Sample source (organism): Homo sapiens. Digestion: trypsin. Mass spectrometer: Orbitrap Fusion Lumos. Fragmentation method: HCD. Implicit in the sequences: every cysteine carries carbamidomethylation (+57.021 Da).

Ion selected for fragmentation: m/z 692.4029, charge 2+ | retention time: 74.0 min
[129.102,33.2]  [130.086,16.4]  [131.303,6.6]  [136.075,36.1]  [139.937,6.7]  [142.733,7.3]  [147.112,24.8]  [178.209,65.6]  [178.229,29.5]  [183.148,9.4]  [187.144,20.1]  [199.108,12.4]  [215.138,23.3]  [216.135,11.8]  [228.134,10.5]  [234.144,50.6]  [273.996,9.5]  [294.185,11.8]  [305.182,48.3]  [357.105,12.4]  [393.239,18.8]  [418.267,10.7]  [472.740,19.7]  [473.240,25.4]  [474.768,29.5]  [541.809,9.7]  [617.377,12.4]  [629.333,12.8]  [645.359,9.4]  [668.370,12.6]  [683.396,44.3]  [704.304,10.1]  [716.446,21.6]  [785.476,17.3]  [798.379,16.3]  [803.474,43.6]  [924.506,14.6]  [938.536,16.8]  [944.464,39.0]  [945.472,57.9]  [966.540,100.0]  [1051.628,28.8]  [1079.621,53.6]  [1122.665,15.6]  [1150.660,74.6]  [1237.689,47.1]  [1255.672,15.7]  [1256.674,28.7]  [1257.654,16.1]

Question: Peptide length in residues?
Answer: Number of residues: 12.

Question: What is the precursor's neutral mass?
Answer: From (m/z − 1.00728) × 2 we get 1382.791 Da.

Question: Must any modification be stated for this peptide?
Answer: No, none to report.

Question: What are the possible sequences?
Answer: RLSFLVSYIASK
Confidence: almost certain

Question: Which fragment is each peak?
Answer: y1-H2O 129.102; y1-NH3 130.086; imm Y 136.075; y1 147.112; y2-H2O 216.135; y2 234.144; y3 305.182; b7-H2O++ 393.239; y4 418.267; b8-H2O++ 474.768; b5 617.377; y6 668.370; precursor-H2O++ 683.396; b6 716.446; b7-H2O 785.476; b7 803.474; b8 966.540; a9 1051.628; b9 1079.621; a10 1122.665; b10 1150.660; b11 1237.689

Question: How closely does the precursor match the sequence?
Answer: The calculated m/z equals 692.4034; accordingly, the error equals -0.7 ppm.

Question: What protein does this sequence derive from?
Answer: Glutamine--tRNA ligase (QARS1, P47897), residues 68 to 79.

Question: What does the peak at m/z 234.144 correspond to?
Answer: At m/z 234.144 the ion is y2, which denotes the last 2 residues (SK), charge 1+.

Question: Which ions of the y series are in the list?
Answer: y1, y2, y3, y4 and y6.